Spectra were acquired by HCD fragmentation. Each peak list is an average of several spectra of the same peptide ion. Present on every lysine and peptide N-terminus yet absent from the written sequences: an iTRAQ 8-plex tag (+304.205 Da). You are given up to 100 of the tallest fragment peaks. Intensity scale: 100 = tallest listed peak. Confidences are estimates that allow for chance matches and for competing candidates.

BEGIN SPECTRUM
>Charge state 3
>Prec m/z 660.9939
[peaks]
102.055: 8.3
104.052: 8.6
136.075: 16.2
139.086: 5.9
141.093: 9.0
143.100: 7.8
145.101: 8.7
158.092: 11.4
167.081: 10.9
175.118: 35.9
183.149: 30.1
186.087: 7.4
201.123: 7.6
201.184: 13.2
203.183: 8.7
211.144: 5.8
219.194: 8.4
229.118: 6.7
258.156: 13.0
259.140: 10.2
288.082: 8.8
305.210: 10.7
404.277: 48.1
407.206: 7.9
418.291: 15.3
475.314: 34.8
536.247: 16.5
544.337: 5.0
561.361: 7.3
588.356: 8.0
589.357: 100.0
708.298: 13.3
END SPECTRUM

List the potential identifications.
VANPIVEMDGDEMTR
Probability: 99%

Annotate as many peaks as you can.
102.055,E immonium
104.052,M immonium
158.092,y1-NH3
175.118,y1
183.149,int. PI-CO
186.087,int. AN
201.123,int. VE-CO
211.144,int. PI
229.118,int. VE
258.156,y2-H2O
259.140,y2-NH3
288.082,int. DGD
305.210,cleaved tag
404.277,b1
407.206,y3
475.314,b2
536.247,y4
561.361,a3
589.357,b3
708.298,y6

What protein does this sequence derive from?
Cytosolic isocitrate dehydrogenase [NADP] (CICDH, Q9SRZ6), residues 8 to 22.

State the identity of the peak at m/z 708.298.
The ion y6 gives the peak at m/z 708.298; it corresponds to the last 6 residues (GDEMTR), charge 1+.